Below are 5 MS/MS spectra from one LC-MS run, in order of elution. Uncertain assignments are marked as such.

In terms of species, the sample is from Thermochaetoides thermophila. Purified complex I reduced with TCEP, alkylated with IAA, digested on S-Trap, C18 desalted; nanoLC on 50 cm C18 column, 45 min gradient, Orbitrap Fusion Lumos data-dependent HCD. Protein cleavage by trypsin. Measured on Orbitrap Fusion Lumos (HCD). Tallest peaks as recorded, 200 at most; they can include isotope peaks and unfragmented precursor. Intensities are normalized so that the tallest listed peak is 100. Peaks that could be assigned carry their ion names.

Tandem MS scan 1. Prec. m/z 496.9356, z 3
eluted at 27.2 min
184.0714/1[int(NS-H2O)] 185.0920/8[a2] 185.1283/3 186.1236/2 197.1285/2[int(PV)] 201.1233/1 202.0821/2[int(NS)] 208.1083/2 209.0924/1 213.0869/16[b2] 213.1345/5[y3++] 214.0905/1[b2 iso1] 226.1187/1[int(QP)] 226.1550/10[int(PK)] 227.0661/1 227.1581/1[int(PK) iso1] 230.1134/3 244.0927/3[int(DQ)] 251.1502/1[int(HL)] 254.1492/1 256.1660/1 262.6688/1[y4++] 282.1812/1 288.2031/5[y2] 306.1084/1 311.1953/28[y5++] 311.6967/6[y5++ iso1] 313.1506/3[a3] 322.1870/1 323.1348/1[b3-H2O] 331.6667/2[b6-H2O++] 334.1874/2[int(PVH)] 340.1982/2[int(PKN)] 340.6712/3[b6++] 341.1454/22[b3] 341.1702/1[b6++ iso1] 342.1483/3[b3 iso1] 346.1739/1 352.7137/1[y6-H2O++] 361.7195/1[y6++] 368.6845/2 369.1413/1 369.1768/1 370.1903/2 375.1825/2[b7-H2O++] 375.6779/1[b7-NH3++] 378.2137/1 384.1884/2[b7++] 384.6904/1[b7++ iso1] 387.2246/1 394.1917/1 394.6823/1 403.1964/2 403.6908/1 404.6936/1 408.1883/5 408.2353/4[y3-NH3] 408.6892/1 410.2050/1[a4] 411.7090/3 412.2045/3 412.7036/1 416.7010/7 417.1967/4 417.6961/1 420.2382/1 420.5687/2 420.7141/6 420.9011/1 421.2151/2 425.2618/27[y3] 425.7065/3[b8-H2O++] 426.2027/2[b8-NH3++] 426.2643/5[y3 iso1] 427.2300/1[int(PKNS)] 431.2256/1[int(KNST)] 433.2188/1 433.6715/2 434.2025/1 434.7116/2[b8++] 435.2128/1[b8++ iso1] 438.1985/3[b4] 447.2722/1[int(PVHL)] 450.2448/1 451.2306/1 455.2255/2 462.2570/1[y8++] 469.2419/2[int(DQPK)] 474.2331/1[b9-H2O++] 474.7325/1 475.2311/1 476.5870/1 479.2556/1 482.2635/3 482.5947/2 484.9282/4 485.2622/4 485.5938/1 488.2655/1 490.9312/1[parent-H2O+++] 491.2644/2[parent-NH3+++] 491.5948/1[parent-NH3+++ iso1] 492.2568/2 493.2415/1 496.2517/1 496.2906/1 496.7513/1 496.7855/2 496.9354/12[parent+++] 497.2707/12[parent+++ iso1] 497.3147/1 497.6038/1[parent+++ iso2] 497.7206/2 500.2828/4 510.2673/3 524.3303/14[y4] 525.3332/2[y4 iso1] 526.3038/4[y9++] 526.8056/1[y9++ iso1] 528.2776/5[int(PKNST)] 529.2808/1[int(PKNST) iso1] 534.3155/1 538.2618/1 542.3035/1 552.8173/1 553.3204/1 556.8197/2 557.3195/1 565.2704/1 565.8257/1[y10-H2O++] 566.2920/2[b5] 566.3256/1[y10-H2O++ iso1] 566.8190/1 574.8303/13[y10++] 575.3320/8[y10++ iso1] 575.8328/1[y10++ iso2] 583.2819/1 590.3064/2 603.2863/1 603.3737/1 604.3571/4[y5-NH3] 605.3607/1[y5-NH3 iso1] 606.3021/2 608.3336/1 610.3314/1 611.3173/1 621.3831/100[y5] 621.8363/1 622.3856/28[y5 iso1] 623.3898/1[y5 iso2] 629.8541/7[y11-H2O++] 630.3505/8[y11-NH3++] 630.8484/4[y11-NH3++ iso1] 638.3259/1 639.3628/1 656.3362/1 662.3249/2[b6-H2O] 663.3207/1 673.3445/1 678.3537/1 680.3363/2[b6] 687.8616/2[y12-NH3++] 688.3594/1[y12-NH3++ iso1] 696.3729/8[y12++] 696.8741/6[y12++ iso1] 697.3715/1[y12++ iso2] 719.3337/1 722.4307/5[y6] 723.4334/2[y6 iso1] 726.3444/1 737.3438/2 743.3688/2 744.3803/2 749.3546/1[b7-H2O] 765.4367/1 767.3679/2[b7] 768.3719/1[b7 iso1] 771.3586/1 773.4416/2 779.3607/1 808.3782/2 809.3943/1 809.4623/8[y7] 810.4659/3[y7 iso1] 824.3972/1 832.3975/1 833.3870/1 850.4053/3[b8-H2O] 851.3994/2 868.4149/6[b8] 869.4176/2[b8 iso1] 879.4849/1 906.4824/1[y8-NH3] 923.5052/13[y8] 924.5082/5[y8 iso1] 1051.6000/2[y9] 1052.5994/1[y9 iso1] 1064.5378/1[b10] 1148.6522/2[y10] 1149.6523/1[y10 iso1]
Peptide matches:
- PDQPKNSTPVHLR | high

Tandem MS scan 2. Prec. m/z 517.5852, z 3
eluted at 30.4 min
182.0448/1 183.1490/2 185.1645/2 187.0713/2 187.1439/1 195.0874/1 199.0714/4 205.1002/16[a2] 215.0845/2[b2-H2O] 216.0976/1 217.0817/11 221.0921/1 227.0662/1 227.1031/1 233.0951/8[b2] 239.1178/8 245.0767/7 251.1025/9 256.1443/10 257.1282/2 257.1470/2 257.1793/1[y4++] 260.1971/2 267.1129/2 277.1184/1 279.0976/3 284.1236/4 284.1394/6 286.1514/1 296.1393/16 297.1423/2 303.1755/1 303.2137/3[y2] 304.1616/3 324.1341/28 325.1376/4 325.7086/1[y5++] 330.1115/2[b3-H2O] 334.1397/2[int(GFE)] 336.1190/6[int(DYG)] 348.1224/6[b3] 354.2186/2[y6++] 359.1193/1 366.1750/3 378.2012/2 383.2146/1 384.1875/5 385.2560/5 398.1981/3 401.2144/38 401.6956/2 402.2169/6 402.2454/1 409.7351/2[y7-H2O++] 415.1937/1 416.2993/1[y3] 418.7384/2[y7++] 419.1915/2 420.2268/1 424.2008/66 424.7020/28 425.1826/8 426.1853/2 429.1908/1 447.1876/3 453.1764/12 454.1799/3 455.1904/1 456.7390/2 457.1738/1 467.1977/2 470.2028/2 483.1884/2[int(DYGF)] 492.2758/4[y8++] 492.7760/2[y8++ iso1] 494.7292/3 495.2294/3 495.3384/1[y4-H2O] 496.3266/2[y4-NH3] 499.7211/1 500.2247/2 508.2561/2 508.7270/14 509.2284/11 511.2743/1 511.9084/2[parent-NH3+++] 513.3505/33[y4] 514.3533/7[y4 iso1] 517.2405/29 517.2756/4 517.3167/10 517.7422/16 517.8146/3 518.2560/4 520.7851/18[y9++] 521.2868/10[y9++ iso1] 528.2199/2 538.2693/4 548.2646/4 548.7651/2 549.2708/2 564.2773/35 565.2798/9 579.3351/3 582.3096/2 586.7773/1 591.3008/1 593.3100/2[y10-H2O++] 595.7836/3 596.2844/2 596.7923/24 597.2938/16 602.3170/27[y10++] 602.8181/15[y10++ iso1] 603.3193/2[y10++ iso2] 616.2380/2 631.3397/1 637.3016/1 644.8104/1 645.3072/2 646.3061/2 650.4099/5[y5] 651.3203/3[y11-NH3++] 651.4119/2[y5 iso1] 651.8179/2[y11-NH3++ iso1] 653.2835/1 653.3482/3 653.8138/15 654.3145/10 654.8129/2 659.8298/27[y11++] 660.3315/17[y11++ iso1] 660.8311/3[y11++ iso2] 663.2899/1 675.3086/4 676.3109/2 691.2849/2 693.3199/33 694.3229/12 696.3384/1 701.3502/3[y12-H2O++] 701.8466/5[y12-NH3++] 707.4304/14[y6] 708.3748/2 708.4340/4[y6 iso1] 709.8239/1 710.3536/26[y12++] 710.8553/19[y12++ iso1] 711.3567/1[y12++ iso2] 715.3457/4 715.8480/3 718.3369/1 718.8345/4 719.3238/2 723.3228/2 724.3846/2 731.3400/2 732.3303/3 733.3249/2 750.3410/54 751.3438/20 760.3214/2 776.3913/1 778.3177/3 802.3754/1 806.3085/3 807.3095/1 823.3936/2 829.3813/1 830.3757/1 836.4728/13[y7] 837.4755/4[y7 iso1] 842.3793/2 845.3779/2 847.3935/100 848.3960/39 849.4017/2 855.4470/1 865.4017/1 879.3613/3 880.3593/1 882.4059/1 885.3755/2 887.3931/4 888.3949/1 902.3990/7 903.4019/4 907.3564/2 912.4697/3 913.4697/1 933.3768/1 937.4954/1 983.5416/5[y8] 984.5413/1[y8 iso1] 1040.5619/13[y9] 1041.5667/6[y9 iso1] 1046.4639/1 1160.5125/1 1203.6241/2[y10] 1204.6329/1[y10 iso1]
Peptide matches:
- MTDYGFEGHPLRK | high

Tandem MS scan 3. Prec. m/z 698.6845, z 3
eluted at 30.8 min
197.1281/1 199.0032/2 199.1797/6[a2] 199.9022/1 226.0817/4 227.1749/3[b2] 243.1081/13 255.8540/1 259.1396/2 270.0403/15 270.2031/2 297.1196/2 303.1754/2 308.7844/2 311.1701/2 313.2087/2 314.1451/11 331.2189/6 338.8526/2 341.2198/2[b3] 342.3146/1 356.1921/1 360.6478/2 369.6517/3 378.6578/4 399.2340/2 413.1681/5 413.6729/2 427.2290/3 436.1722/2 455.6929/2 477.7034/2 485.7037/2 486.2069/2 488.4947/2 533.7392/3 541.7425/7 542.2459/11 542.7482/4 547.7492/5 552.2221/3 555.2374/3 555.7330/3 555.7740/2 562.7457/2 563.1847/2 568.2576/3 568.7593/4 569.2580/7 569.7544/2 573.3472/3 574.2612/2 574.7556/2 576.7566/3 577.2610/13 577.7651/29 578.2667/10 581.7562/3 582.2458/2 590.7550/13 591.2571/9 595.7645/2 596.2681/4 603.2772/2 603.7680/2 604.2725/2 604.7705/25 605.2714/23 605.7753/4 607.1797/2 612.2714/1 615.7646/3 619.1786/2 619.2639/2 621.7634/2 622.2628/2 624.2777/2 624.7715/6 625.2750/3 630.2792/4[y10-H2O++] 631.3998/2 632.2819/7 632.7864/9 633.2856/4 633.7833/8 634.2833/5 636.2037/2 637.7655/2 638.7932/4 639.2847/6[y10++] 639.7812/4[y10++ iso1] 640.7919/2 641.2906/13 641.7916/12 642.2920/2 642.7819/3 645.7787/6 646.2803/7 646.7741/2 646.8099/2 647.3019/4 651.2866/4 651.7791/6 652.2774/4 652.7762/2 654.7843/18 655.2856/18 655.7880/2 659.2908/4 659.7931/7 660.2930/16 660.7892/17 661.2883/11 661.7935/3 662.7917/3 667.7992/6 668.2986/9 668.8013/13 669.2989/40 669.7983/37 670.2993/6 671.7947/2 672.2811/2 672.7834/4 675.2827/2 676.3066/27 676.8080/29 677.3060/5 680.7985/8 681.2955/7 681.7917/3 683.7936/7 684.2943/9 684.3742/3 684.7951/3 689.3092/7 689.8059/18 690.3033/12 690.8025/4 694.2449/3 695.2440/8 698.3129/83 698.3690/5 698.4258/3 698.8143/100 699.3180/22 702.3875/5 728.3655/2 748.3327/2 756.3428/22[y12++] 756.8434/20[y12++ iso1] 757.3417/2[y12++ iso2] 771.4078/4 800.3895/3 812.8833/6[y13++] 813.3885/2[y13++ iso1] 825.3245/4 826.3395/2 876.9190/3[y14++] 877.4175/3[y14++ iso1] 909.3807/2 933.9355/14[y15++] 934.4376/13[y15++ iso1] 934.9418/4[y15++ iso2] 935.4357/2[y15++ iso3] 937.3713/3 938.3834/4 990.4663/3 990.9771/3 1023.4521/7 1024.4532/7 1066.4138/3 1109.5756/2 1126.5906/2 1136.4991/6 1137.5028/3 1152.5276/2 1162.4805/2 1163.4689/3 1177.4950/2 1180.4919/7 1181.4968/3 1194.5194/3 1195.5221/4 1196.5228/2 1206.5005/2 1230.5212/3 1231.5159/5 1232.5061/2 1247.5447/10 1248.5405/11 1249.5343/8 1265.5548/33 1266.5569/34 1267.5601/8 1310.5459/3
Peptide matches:
- LLNQLPHGERDEFTHMR at M+1 | medium

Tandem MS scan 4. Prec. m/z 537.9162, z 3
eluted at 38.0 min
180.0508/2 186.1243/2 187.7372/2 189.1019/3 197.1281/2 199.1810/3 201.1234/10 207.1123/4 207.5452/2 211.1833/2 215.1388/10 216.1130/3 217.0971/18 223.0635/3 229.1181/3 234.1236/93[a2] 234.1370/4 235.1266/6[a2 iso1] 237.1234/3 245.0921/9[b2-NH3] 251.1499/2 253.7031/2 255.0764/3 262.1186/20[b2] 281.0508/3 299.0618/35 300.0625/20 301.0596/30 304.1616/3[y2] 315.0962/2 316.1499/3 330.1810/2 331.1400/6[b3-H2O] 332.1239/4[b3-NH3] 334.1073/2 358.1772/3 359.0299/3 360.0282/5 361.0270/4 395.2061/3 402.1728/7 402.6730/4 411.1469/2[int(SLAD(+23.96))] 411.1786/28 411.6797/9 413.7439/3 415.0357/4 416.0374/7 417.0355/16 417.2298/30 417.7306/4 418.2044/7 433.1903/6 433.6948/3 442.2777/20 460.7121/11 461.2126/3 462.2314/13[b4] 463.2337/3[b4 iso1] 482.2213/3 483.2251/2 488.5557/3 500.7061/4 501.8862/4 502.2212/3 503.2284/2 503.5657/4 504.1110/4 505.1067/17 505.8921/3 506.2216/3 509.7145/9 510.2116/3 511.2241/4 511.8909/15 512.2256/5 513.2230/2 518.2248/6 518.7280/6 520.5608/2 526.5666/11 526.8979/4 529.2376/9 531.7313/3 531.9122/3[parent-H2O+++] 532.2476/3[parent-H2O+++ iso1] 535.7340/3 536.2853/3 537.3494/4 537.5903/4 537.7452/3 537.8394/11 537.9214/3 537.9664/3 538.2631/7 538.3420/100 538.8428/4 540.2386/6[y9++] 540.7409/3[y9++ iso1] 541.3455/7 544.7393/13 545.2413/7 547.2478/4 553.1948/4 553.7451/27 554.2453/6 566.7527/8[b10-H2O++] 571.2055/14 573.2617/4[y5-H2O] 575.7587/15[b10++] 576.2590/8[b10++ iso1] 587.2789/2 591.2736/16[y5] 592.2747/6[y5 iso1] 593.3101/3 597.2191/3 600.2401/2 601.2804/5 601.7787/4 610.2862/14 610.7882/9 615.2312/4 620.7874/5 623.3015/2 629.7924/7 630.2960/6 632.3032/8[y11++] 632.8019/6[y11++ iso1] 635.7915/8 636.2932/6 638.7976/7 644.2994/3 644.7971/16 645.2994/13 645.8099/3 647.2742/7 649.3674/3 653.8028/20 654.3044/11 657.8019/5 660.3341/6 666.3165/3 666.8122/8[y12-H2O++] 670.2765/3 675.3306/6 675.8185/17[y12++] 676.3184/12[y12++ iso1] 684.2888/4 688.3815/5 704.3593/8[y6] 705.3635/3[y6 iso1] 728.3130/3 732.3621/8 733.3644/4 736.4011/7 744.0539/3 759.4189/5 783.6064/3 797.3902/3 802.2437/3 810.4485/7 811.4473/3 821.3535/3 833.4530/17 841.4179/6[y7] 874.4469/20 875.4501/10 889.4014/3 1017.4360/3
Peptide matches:
- NFSLADVHIEGTER with an aluminium ion in place of three protons (+23.958 Da); the site is not settled | fairly high

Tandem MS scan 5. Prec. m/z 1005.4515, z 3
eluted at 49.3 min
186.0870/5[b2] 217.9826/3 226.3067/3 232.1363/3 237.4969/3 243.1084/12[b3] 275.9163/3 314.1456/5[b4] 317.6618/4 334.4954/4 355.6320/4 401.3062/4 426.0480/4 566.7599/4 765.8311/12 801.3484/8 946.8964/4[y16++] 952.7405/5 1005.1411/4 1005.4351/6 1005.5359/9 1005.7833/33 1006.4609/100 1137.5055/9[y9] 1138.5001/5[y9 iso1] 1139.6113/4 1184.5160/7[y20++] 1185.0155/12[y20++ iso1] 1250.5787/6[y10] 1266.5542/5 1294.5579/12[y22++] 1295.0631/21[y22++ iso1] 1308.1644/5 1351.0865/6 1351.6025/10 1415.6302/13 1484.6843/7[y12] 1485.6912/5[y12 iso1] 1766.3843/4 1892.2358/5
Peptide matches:
- GQGALGYAQYLPASDAYLMTENQLMDR + a potassium ion in place of a proton (+37.956 Da) (site open) | low